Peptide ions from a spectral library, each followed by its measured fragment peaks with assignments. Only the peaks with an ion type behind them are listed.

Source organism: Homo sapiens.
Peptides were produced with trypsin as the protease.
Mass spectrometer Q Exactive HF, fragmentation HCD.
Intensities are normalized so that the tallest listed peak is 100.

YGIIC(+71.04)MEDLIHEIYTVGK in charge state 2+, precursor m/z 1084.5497
[334.177,100] "b3"
[1721.829,77] "y14"
[946.500,72] "y8"
[204.134,61] "y2"
[1547.785,48] "y13"
[1416.738,40] "y12"
[567.314,39] "y5"
[221.092,35] "b2"
[404.250,35] "y4"
[861.415,30] "y14++"
[917.957,29] "y15++"
[1059.583,29] "y9"
[1488.690,28] "b12"
[1287.692,28] "y11"
[303.203,27] "y3"
[809.442,23] "y7"
[1601.770,21] "b13"
[419.265,20] "a4"
[1172.670,19] "y10"
[680.401,19] "y6"
[996.417,18] "b8"
[1764.842,15] "b14"
[1834.924,14] "y15"
[447.261,13] "b4"
[1359.647,13] "b11"
[550.163,13] "internal C(+71.04)MED"
[288.139,11] "internal IC(+71.04)"
[1109.502,11] "b9"
[186.124,10] "y2-H2O"
Probability correct: 90%